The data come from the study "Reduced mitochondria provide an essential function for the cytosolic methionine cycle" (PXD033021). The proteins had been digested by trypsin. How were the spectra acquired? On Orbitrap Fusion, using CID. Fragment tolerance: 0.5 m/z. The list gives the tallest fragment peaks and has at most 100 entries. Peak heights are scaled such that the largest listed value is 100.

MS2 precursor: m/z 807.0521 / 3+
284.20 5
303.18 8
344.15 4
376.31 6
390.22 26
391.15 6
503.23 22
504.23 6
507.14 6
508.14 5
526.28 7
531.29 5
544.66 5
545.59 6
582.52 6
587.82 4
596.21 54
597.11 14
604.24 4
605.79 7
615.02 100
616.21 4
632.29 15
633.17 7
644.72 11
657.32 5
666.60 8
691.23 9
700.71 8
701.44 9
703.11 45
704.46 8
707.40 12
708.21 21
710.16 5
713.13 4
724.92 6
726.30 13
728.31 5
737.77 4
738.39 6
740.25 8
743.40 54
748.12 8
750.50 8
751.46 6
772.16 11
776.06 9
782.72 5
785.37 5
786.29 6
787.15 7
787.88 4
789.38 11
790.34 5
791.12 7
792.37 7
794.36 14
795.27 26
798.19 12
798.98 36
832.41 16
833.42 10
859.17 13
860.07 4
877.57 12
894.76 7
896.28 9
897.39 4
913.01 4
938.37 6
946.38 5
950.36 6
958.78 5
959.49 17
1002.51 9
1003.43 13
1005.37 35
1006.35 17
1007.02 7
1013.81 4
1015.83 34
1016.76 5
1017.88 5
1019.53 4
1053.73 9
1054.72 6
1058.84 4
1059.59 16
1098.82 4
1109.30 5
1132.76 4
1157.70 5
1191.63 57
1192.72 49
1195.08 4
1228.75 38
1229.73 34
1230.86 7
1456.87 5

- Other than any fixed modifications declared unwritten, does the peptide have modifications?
  Yes, the peptide bears a TMT 6/10/11-plex tag on the N-terminus and carbamidomethylation on C4.

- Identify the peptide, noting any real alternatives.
  1. [+229.1629]-TEAC[+57.0215]GEQWPEGLEAEISQR (very strong)

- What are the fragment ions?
  615.02 → y11++
1191.63 → b8
596.21 → b8++
1192.72 → b8 13C
1228.75 → y11
1005.37 → b7
1229.73 → y11 13C
1015.83 → b16++
390.22 → y3
503.23 → y4
708.21 → y12++
1006.35 → b7 13C
832.41 → y7
632.29 → y5
794.36 → b12++
859.17 → b13++
772.16 → y13++
644.72 → b9++
833.42 → y7 13C
691.23 → b4
1002.51 → y9
633.17 → y5 13C
391.15 → y3 13C
504.23 → y4 13C
531.29 → b3
785.37 → b12-H2O++
737.77 → b11++

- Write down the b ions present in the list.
  b3, b4, b7, b8, b9, b11, b12, b13 and b16.

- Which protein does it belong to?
  Pyruvate, phosphate dikinase (PPDK, A0SNX6), residues 45 to 63.

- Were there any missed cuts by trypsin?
  Zero missed sites.